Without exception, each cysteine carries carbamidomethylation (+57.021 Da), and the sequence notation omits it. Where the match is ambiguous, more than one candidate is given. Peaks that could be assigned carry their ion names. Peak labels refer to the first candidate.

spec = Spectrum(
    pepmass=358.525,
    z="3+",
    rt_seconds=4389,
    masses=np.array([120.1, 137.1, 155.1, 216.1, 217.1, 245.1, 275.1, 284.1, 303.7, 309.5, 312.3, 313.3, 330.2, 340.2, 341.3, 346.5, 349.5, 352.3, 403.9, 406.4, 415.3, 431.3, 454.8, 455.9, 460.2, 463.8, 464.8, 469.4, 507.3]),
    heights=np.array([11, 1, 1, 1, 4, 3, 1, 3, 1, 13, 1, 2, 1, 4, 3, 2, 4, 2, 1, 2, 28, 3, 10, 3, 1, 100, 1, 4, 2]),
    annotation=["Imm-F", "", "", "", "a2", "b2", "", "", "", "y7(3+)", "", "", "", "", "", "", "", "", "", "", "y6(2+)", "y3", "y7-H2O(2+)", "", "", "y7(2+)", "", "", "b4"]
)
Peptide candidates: {"FPFDK[Label:13C(6)15N(2)]FEK[Label:13C(6)15N(2)]": "very high, 99%"}
Monoisotopic mass: 1072.5564 Da
Explained intensity: 81%
Bonds covered: 4 of 7
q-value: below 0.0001
Protein match: Carbamoyl phosphate synthase large chain (carB, A6QGA4)
Species: Staphylococcus aureus
Precursor neutral mass: 1072.553 Da
Stretches of unproven order: F3-D4, F6-K8

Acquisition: Biological source: Staphylococcus aureus subsp. aureus str. Newman. The protease used was trypsin. The fragments were produced by CID. Low-resolution MS/MS; allow 0.5 m/z on fragment masses.